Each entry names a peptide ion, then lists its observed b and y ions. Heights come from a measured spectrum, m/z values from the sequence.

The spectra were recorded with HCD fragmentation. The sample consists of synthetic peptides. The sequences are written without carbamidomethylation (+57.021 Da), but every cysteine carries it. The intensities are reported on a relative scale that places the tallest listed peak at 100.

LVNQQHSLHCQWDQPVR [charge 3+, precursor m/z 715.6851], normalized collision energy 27
175.119 9 y1
213.160 25 b2
327.203 8 b3
371.240 11 y3
455.261 4 b4
499.299 41 y4
529.281 11 b9^2
544.751 8 y8^2
583.320 5 b5
609.296 12 b10^2
613.280 17 y9^2
614.326 16 y5
669.822 5 y10^2
673.325 16 b11^2
713.338 23 y11^2
720.379 5 b6
766.365 7 b12^2
781.868 37 y12^2
800.405 21 y6
807.411 4 b7
823.878 21 b13^2
845.897 17 y13^2
887.908 7 b14^2
909.926 13 y14^2
920.495 7 b8
928.464 15 y7
936.434 2 b15^2
966.948 100 y15^2
985.968 3 b16^2
1016.482 11 y16^2
1057.554 7 b9
1088.494 19 y8
1217.584 3 b10
1225.553 6 y9
1425.669 3 y11

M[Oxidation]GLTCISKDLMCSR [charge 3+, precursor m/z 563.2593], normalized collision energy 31
175.119 20 y1
205.064 23 b2
211.594 2 y3^2
262.151 8 y2
277.115 2 y4^2
318.148 26 b3
419.196 3 b4
422.182 35 y3
455.218 17 y7^2
498.734 22 y8^2
511.736 6 b9^2
553.222 55 y4
555.276 29 y9^2
579.227 3 b5
635.291 49 y10^2
666.306 37 y5
685.815 100 y11^2
692.311 3 b6
742.357 24 y12^2
770.868 53 y13^2
781.333 66 y6
909.428 18 y7
996.460 35 y8
1109.544 9 y9

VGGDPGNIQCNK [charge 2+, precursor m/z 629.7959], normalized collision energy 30
147.113 3 y1
157.097 17 b2
214.119 11 b3
261.156 6 y2
329.146 48 b4
421.186 15 y3
426.198 2 b5
465.727 100 y8^2
483.220 2 b6
523.240 6 y9^2
549.245 18 y4
551.751 1 y10^2
580.262 7 y11^2
597.263 4 b7
662.329 12 y5
710.347 5 b8
776.372 8 y6
833.393 14 y7
838.405 2 b9
930.446 95 y8
998.436 1 b10
1045.473 3 y9
1102.495 5 y10
1159.516 13 y11